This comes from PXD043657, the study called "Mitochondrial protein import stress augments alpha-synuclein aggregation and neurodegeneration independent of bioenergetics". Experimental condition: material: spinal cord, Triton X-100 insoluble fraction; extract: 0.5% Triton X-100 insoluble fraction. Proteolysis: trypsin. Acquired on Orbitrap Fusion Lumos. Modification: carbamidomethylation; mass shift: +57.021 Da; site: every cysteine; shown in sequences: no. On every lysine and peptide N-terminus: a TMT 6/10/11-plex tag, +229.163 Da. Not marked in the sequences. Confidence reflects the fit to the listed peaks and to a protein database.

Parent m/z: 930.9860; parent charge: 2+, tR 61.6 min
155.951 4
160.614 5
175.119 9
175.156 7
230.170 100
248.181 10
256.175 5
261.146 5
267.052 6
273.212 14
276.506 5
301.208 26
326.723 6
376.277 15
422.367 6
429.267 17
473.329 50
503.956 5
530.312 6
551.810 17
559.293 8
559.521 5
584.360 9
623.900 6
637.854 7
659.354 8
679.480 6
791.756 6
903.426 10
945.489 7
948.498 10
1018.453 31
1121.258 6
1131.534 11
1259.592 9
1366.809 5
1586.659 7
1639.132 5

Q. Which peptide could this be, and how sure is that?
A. AQTEEDDLQEPK
Posterior probability: 0.99
Next best: none found

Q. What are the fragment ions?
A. intact tag at 230.170 | a1 at 273.212 | b1 at 301.208 | y1 at 376.277 | b2 at 429.267 | y2 at 473.329 | b3 at 530.312 | y3-H2O at 584.360 | b4 at 659.354 | b6 at 903.426 | b7 at 1018.453 | b8 at 1131.534 | b9 at 1259.592

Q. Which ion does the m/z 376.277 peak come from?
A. The signal at m/z 376.277 is annotated y1: the last residue (K), charge 1+.